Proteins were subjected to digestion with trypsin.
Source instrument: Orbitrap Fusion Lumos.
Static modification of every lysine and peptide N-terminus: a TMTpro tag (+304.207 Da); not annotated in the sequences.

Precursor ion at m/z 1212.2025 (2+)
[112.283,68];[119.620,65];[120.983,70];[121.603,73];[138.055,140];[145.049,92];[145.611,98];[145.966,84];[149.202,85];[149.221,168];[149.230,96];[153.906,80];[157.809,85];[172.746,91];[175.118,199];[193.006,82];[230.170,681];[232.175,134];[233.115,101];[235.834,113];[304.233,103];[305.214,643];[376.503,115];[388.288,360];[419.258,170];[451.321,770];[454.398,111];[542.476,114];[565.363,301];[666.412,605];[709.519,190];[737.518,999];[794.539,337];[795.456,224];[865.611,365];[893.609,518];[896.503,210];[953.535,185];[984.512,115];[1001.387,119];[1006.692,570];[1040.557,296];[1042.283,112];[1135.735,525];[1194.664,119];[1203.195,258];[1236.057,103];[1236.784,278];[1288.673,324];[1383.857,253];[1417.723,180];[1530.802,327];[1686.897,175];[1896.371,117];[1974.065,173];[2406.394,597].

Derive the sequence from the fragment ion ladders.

The precursor appears at m/z 1212.2025 with charge 2+; its neutral mass is 2422.390 Da.

The y-ion series, read from the C-terminus, with a start of 19.018 (water plus a proton):
y1 451.321: +432.303 = K(+304.21)
y2 565.363: +114.042 = N
y3 666.412: +101.049 = T
y4 795.456: +129.044 = E
y5 896.503: +101.047 = T
y7 1040.557: +144.054 = possibly G + S
y9 1288.673: +248.116 = possibly F + T
y10 1417.723: +129.050 = E
y11 1530.802: +113.079 = L/I
y 1686.897: +156.095 = possibly R, or G + V
From the last y ion to the intact peptide (MH+): 736.50 = K(+304.21) with the terminal +304.21

Series: b; read from: N-terminus; start: a proton (1.007):
b1 737.518: +736.511 = K(+304.21) with the terminal +304.21
b2 794.539: +57.021 = G
b3 893.609: +99.070 = V
b4 1006.692: +113.083 = L/I
b5 1135.735: +129.043 = E
b6 1236.784: +101.049 = T
b7 1383.857: +147.073 = F

These steps get as far as KGVLETF(144.054 Da)TETNK, leaving the gaps open. Leu and Ile weigh the same, so both are written L.

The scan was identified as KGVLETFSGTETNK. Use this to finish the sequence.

144.054 = SG (calculated 144.053)
Total: 2422.389 Da calculated, 2422.390 Da from the precursor.

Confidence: 99%
Peak labels:
305.214	intact tag
451.321	y1
565.363	y2
666.412	y3
709.519	a1
737.518	b1
794.539	b2
795.456	y4
865.611	a3
893.609	b3
896.503	y5
1006.692	b4
1040.557	y7
1135.735	b5
1203.195	p-H2O 2+
1236.784	b6
1288.673	y9
1383.857	b7
1417.723	y10
1530.802	y11
1686.897	y13